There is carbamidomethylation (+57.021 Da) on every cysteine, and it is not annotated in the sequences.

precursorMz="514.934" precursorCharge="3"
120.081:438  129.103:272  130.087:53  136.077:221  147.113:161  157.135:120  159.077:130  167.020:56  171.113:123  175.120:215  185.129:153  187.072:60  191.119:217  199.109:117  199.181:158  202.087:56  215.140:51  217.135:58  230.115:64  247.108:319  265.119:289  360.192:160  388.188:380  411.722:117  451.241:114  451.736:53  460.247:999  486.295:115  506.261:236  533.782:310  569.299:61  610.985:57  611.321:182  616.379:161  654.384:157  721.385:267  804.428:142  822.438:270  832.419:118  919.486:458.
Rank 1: EYLAFPTSKSSGQK
Chance of being right: 99%
Calculated mass: 1541.7726 Da
Share of listed intensity explained: 70%
Cleavages seen: 7 of 13
Protein match: Sphingomyelin phosphodiesterase 3 (SMPD3, Q9NY59)
Measured neutral mass: 1541.780 Da
Residues the ladder does not order: E1-L3, S8-K9, S10-Q13
Peak identities: 120.081 is F immonium; 129.103 is y1-H2O; 130.087 is y1-NH3; 136.077 is Y immonium; 147.113 is y1; 157.135 is int(LA-CO); 171.113 is int(PT-CO); 185.129 is int(LA); 199.109 is int(PT); 265.119 is a2; 388.188 is b3-H2O; 411.722 is y8++; 451.241 is y9-H2O++; 451.736 is y9-NH3++; 460.247 is y9++; 506.261 is y5; 533.782 is y10++; 569.299 is y11++; 721.385 is y7; 804.428 is y8-H2O; 822.438 is y8; 919.486 is y9

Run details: The sample is from Homo sapiens. Enzyme used for proteolysis: trypsin. The method of fragmentation was HCD.